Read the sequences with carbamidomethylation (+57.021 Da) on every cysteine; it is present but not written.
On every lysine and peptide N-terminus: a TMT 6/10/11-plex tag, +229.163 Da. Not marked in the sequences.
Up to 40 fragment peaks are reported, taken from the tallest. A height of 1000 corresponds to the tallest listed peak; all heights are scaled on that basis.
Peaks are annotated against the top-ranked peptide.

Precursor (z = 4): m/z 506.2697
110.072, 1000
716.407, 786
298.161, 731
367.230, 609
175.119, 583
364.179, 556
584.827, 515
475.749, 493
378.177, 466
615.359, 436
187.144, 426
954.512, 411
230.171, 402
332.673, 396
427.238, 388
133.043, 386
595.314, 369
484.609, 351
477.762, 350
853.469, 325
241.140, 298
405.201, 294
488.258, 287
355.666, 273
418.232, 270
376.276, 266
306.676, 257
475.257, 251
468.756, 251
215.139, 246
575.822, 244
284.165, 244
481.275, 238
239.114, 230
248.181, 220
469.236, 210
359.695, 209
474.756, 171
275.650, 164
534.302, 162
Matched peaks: Imm-H = 110.072; y6 = 716.407; b3++ = 298.161; b1 = 367.230; y1 = 175.119; y10++ = 584.827; b4++ = 378.177; y5 = 615.359; int. TL-CO = 187.144; y8 = 954.512; whole tag = 230.171; y7++ = 427.238; Imm-C(cam) = 133.043; b3 = 595.314; y8++ = 477.762; y7 = 853.469; b2++ = 241.140; y7-H2O++ = 418.232; y8-H2O++ = 468.756; int. TL = 215.139; y10-H2O++ = 575.822; b2 = 481.275; int. TH = 239.114; b6-H2O++ = 469.236; y9++ = 534.302
Putative peptide: HNNCVTLTHTNQVVR (0.99)
Calculated mass: 2021.0428 Da; Mass error: +3.4 ppm; Intensity explained: 70%; Cleavages seen: 11 of 14; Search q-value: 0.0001; Observed mass: 2021.050 Da; Residues whose order the peaks leave open: N11-V14

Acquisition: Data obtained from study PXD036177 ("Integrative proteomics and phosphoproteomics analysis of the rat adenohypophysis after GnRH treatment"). The sample was obtained from Rattus norvegicus. The sample: material: adenohypophysis; multiplexed conditions: negative control and GnRH (gonadorelin) treated. Digestion was done with trypsin. Which instrument and fragmentation? Q Exactive HF and HCD.